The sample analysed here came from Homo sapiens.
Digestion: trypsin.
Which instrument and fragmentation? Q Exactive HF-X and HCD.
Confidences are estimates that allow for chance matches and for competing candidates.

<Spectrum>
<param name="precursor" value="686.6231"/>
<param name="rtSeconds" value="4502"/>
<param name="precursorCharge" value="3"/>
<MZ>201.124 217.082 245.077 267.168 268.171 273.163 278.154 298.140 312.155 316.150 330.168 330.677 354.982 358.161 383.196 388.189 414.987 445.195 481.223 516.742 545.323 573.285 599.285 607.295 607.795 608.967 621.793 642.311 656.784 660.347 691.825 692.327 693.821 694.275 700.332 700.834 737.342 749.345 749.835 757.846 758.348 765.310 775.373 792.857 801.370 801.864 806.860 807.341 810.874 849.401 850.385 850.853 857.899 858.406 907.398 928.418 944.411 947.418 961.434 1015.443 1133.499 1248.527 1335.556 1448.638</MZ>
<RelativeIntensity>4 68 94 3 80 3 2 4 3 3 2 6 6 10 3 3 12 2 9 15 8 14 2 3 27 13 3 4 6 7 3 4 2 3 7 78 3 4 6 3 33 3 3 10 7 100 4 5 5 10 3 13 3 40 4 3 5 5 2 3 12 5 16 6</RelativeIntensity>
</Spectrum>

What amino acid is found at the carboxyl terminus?
Arginine, R.

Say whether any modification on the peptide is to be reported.
Yes (phosphorylation on S7, a heavy SILAC label on R14 and a heavy SILAC label on R17).

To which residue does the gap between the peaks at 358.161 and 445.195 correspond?
The distance between the peaks is 87.034, which fits the residue mass of serine (S), 87.032.

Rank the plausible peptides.
DELSDWS[Phospho]LAGEDDR[Label:13C(6)]DSR[Label:13C(6)], very high

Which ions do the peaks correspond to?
[(201.124, "int LS"), (217.082, "a2"), (245.077, "b2"), (268.171, "y2"), (273.163, "y4^2"), (278.154, "int DR[Label:13C(6)]"), (298.140, "int LSD-H2O"), (316.150, "int LSD"), (330.168, "a3"), (330.677, "y5^2"), (358.161, "b3"), (383.196, "y3"), (388.189, "y6^2"), (445.195, "b4"), (481.223, "y8^2"), (516.742, "y9^2"), (545.323, "y4"), (573.285, "y10^2"), (607.795, "y11-H3PO4^2"), (656.784, "y11^2"), (660.347, "y5"), (700.834, "y12-H3PO4^2"), (758.348, "y6-NH3"), (775.373, "y6"), (801.864, "y14-H3PO4^2"), (807.341, "y13^2"), (850.853, "y14^2"), (858.406, "y15-H3PO4^2"), (907.398, "y15^2"), (944.411, "y8-NH3"), (961.434, "y8"), (1015.443, "y9-NH3")]